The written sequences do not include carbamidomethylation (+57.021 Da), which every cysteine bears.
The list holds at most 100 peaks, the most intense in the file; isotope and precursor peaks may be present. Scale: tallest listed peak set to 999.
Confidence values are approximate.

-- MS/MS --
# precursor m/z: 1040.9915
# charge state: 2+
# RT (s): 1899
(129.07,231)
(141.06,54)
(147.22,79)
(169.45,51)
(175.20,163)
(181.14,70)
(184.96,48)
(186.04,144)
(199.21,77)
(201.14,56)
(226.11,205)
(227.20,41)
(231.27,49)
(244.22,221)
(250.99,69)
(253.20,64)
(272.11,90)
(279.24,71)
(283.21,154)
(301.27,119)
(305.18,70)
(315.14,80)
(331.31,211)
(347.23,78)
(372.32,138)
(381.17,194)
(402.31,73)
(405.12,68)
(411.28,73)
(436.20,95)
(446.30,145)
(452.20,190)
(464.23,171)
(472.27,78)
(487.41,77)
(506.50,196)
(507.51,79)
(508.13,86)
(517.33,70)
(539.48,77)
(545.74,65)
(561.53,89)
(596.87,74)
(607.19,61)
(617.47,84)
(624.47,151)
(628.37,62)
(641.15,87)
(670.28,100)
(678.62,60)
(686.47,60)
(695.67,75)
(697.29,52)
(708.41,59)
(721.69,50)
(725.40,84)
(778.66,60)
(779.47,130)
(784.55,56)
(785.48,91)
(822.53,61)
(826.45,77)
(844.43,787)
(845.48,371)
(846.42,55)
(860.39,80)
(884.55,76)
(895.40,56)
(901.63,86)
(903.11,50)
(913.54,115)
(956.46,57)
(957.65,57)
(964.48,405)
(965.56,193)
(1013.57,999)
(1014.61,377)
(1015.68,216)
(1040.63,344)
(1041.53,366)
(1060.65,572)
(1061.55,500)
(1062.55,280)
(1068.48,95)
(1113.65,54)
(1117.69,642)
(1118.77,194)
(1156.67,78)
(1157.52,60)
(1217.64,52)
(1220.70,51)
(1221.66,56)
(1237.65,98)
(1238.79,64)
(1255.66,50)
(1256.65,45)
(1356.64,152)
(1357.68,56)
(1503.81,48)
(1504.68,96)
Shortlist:
#1 GKDYNFTVENM[Oxidation]AAHDKPK (0.99)
Mods: oxidation on M11
Precursor mass error: +0.0 ppm
Intensity explained: 22%
Peaks accounted for:
129.07	y1-18
147.22	y1
186.04	b2
226.11	y2-18
244.22	y2
283.21	b3-18
301.27	b3
372.32	y3
436.20	a4
446.30	b4-18
464.23	b4
487.41	y4
624.47	y5
628.37	y11(2+)
697.29	a6
708.41	b6-17
725.40	b6
826.45	b7
895.40	y8-18
913.54	y8
1156.67	y10
1157.52	y10+i
1237.65	y11-18
1238.79	y11-18+i
1255.66	y11
1256.65	y11+i
1356.64	y12
1357.68	y12+i
1503.81	y13

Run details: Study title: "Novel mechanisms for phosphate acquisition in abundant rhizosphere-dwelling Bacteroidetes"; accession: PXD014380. Taxonomy: Flavobacterium sp. 316. Experimental condition: strain: DSM2064 (UW101); treatment: phosphate replete; dose: 1.4 mM KH2PO4; medium: Minimal A medium with glucose. The enzyme used for digestion was trypsin. Source instrument: Orbitrap Fusion ETD. Fragment tolerance: 0.5 m/z.